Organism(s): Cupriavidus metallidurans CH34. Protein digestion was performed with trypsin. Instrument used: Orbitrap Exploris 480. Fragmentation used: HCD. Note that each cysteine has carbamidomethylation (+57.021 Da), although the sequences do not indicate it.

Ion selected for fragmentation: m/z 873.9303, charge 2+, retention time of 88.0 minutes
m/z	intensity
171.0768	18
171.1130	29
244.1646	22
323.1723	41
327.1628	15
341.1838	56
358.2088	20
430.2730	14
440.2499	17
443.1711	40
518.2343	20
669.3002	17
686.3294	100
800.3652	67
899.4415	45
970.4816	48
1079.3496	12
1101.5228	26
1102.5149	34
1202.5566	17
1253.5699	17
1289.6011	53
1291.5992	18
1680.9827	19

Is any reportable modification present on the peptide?
No modification to report.

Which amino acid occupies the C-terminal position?
Lysine, K.

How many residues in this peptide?
Peptide length = 17 residues.

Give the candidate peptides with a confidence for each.
GISTVSTMAVNPACNPK, probability 99%

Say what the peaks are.
ion	m/z
b2	171.1130
y2	244.1646
b4-H2O	341.1838
y3	358.2088
b5-H2O	440.2499
internal-NPAC	443.1711
y4	518.2343
y6-NH3	669.3002
y6	686.3294
y7	800.3652
y8	899.4415
y9	970.4816
y10	1101.5228
y11	1202.5566
y12	1289.6011

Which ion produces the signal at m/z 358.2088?
m/z 358.2088 is assigned as y3, that is, the last 3 residues (NPK), charge 1+.